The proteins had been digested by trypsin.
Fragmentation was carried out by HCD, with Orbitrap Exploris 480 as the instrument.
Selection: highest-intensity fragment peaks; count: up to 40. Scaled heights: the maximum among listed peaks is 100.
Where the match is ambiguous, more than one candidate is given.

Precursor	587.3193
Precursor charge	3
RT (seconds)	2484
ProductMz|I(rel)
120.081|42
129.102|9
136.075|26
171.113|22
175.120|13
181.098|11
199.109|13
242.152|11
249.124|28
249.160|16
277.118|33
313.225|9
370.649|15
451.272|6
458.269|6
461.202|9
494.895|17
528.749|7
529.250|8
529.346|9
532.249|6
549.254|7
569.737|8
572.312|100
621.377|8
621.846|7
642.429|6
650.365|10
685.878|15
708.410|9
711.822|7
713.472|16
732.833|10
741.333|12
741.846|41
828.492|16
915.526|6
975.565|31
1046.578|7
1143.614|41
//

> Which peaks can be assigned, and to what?
120.08  imm. F
175.12  y1
242.15  internal-IAG
249.12  a2
277.12  b2
313.23  internal-IAK
458.27  y8++
572.31  y10++
621.85  y11++
650.37  y12++
685.88  y13++
915.53  y8
1046.58  y9
1143.61  y10

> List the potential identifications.
#1 FEIAGVPMDIAKEALR | almost certain